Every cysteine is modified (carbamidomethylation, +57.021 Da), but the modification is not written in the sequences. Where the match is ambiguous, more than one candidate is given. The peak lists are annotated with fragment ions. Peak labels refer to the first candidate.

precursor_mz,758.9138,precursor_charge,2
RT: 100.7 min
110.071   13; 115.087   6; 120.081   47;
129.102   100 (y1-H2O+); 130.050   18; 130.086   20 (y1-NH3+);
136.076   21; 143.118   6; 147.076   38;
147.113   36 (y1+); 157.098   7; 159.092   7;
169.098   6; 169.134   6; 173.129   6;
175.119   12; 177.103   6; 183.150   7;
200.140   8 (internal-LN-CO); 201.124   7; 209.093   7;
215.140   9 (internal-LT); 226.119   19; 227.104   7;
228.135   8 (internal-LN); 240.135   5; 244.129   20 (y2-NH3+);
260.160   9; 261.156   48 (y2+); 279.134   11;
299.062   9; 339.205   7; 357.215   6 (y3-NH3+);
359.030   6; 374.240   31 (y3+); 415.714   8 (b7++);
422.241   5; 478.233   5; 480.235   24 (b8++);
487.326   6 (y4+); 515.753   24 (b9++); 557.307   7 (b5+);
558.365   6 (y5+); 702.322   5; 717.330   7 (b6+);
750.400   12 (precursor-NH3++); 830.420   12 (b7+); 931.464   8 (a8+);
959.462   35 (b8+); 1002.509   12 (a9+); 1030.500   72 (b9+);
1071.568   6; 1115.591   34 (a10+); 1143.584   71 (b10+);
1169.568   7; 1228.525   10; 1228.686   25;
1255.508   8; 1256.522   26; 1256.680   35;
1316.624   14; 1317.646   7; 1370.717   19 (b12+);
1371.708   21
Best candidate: GRLTECLEAILNK
Probability correct: 99%
PTMs: only the fixed ones; Molecular formula: C64H113N19O21S; Theoretical neutral mass: 1515.8079 Da; Precursor error: +3.4 ppm; Matched intensity: 58%; Backbone bonds with an ion: 8 of 12; Protein's organism: Bos taurus

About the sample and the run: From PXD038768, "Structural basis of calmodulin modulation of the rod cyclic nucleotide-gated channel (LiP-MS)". The origin of the sample is Bos taurus. Rod outer segments in LiP buffer, calmodulin titration, 5 min proteinase K or water, boiled, deoxycholate, TCEP/iodoacetamide, trypsin/Lys-C, C18 cleanup; Easy-nLC 1200 C18 120 min gradient, Orbitrap Exploris 480, 41-window DIA; pooled DDA for library. The sample: material: rod outer segment membranes. Enzyme: trypsin. MS instrument: Orbitrap Exploris 480 | fragmentation: HCD.